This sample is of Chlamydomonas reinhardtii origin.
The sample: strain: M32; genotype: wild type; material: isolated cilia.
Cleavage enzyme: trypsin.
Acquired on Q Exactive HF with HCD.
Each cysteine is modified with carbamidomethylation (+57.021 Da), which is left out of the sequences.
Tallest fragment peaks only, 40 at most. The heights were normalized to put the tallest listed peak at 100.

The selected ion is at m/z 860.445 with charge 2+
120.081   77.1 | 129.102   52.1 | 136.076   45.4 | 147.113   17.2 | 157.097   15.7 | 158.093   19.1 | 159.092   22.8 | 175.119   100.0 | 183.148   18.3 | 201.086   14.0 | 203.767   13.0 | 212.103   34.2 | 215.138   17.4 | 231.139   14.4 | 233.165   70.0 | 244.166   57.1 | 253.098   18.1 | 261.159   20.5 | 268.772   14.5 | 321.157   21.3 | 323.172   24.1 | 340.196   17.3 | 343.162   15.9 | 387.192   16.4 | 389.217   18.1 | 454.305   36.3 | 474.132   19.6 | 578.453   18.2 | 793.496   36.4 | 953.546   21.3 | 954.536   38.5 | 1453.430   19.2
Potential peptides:
#1 FLQMYEDPNKPLPK | 0.90
Modifications: none; Elemental formula: C80H122N18O22S; Theoretical neutral mass: 1718.8702 Da; Protein: Protein kinase domain-containing protein (CHLRE_03g164250v5, A0A2K3DWM0); Protein's organism: Chlamydomonas reinhardtii; Precursor neutral mass: 1718.875 Da; Order not shown by the fragments: F1-L2, M4-D7, P8-K10, P11-L12
Peak annotations: 120.08 = immonium F | 129.10 = y1-H2O | 136.08 = immonium Y | 147.11 = y1 | 212.10 = internal-PN | 233.17 = a2 | 244.17 = y2 | 261.16 = b2 | 340.20 = internal-PNK | 389.22 = b3 | 454.31 = y4 | 793.50 = y7